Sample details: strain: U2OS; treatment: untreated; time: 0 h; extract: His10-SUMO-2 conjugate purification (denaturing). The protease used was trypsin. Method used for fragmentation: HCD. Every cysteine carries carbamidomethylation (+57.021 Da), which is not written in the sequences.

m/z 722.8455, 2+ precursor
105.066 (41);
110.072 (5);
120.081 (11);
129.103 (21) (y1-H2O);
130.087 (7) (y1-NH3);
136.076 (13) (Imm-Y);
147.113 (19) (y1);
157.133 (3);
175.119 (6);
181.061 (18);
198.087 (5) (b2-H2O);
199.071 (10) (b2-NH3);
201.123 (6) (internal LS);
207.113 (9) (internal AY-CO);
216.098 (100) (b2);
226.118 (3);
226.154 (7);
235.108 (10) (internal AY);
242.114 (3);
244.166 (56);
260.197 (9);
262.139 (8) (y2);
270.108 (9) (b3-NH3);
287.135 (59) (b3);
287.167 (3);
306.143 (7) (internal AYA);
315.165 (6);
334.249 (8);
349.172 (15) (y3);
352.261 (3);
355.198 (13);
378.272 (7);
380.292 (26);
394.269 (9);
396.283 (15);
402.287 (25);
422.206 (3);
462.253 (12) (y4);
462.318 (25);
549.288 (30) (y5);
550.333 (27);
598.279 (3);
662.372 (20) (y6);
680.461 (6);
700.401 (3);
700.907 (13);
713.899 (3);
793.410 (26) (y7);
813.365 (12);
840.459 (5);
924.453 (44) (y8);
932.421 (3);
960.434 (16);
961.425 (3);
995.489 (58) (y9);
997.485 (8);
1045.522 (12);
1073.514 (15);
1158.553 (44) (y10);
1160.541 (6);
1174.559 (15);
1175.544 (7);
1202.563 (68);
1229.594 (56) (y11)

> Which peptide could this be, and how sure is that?
- SQAYAMMLSLSDK	confident, 99%

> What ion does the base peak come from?
The peak at m/z 216.098 is the ion b2, which here means the first 2 residues (SQ), charge 1+.

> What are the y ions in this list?
y1, y2, y3, y4, y5, y6, y7, y8, y9, y10 and y11.